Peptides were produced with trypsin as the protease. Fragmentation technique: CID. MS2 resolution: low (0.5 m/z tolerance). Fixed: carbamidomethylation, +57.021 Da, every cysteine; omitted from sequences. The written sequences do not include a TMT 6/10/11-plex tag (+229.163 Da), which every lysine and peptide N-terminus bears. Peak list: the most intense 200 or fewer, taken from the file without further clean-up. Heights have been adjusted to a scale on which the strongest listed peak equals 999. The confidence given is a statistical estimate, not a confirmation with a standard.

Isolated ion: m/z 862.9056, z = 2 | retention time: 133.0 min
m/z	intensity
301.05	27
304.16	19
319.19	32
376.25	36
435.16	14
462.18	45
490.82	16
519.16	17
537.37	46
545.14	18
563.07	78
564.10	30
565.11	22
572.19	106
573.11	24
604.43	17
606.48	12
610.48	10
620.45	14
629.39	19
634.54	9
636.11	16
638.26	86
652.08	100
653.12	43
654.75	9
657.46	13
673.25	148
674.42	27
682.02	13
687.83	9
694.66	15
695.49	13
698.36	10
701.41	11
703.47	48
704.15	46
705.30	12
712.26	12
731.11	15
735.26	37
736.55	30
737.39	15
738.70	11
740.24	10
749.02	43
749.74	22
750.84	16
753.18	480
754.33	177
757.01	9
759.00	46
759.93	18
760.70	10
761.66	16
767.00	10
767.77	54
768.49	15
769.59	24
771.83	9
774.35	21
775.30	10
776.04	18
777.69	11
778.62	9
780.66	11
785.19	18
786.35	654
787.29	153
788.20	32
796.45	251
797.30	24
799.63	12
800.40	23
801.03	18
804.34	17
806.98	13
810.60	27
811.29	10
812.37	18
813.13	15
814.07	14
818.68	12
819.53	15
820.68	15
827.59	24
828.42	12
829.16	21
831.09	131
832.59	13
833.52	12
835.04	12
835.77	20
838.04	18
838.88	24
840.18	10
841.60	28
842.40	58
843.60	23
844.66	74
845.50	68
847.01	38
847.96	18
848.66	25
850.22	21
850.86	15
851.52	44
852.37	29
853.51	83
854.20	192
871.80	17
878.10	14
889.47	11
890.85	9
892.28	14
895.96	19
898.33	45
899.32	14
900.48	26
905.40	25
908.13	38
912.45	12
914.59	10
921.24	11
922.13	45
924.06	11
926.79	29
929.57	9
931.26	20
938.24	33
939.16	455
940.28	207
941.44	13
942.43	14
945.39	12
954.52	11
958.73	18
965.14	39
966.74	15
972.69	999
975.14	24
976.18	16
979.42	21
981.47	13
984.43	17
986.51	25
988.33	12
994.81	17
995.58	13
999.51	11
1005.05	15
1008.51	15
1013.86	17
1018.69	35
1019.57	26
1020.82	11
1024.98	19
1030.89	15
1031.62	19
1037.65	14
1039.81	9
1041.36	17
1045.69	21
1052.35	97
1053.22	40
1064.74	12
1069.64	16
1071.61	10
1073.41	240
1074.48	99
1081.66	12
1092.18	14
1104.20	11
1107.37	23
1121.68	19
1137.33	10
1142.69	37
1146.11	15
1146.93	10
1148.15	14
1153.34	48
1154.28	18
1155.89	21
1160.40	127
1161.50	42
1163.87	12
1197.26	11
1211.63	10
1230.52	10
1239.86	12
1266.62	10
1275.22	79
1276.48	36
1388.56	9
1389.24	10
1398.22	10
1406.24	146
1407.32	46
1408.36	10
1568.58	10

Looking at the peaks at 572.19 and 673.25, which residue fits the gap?
With a residue mass of 101.05, threonine (T) matches the gap of 101.06.

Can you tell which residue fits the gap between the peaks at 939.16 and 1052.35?
The peaks are 113.19 apart, matching leucine or isoleucine (L/I) with residue mass 113.08.

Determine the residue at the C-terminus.
D = aspartate.

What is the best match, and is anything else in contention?
  DNLTLWTSDMQGD (confidence 0.99)

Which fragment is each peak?
786.35 = b5+ | 753.18 = y7+ | 939.16 = y8+ | 1073.41 = b7+ | 940.28 = y8+ 13C | 754.33 = y7+ 13C | 787.29 = b5+ 13C | 673.25 = b4+ | 1160.40 = b8+ | 572.19 = b3+ | 652.08 = y6+ | 1074.48 = b7+ 13C | 1052.35 = y9+ | 853.51 = precursor-H2O++ | 1153.34 = y10+ | 922.13 = y8-NH3+ | 653.12 = y6+ 13C | 1161.50 = b8+ 13C | 1053.22 = y9+ 13C | 301.05 = y3-H2O+ | 674.42 = b4+ 13C | 573.11 = b3+ 13C | 565.11 = y5+ | 1154.28 = y10+ 13C

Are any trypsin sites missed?
There are none.

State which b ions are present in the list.
b3, b4, b5, b7 and b8.

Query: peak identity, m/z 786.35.
At m/z 786.35: b5+, corresponding to the first 5 residues (DNLTL), charge 1+.

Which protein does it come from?
14-3-3 protein epsilon (YWHAE, P62258, Homo sapiens), residues 226 to 238 (other genes whose proteins hold it: 1).